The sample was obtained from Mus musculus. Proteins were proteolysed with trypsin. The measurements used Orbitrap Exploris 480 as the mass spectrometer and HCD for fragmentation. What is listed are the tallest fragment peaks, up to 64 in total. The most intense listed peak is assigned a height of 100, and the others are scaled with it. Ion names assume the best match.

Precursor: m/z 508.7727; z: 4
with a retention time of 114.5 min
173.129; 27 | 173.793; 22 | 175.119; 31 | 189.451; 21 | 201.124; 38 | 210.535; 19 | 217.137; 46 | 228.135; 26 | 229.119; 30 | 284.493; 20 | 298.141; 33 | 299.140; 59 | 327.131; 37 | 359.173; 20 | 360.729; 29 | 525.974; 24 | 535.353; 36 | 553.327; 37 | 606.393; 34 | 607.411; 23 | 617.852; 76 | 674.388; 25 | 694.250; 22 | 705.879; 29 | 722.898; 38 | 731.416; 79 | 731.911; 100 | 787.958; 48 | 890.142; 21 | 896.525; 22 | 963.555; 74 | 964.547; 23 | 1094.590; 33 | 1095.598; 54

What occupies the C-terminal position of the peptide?
The residue is arginine (R).

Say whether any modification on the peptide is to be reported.
None to report.

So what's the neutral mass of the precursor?
2031.062 Da, the result of (m/z minus 1.00728) times 4.

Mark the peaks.
* 175.119 = y1+
* 201.124 = internal DL-CO
* 228.135 = internal LN
* 229.119 = internal DL
* 299.140 = a2+
* 327.131 = b2+
* 359.173 = internal MLN
* 360.729 = y5++
* 553.327 = y9++
* 617.852 = y10++
* 674.388 = y11++
* 722.898 = y12-NH3++
* 731.416 = y12++
* 787.958 = y13++
* 963.555 = y7+

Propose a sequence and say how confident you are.
YYMLNIEAAKDLLYRR, 0.99

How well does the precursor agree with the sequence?
Theoretical m/z 508.7726; mass error +0.3 ppm.

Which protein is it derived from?
Sorting nexin-5 (Snx5, Q9D8U8), residues 297 to 312.

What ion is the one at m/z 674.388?
Identity of m/z 674.388: y11++ - the last 11 residues (IEAAKDLLYRR), charge 2+.

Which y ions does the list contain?
y1, y5, y7, y9, y10, y11, y12 and y13.